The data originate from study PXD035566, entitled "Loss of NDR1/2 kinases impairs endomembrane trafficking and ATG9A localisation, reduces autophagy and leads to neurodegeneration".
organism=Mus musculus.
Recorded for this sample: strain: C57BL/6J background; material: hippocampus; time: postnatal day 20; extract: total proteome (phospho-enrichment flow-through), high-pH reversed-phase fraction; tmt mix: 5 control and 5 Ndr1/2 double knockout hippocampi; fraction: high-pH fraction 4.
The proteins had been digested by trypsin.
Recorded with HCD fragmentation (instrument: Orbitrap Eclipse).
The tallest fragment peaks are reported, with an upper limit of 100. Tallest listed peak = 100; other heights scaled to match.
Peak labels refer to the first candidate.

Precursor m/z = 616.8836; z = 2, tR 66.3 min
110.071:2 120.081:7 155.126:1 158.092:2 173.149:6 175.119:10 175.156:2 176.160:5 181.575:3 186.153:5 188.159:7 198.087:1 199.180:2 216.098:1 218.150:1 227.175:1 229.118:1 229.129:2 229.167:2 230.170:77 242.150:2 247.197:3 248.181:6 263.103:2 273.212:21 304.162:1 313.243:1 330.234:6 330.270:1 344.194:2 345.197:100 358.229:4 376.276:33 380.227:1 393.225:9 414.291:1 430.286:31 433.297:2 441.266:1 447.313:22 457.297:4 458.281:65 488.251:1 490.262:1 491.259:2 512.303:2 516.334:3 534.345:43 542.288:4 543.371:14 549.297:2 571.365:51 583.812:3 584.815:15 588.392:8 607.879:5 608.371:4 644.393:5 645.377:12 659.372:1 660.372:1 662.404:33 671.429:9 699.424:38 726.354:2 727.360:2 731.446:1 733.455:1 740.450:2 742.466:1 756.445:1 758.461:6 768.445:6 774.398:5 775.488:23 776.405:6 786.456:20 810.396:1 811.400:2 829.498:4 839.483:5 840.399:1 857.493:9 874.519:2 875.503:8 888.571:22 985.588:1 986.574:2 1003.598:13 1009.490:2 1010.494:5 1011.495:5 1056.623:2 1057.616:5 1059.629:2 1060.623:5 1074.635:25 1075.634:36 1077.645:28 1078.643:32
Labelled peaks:
198.087  internal QS-H2O
199.180  internal LL-CO
216.098  internal QS
227.175  internal LL
230.170  tag ion
242.150  internal LQ
345.197  b1
376.276  y1
430.286  a2
447.313  y2
458.281  b2
516.334  y3-H2O
534.345  y3
543.371  a3
571.365  b3
607.879  prec-H2O++
608.371  prec-NH3++
644.393  y4-H2O
645.377  y4-NH3
662.404  y4
671.429  a4
699.424  b4
758.461  y5-NH3
768.445  b5-H2O
775.488  y5
786.456  b5
829.498  a6
839.483  b6-H2O
857.493  b6
888.571  y6
Top hit: (tmt)-DLLQSAK(tmt)
Reliability: 99%
Elemental formula: C49[13C]8H99N11[15N]2O16; Monoisotopic mass: 1231.7542 Da; Precursor error: -1.2 ppm; Intensity explained: 64%; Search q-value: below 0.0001; Protein: Amino acid transporter heavy chain SLC3A2 (Slc3a2, P10852); Neutral mass: 1231.753 Da; Order not shown by the fragments: none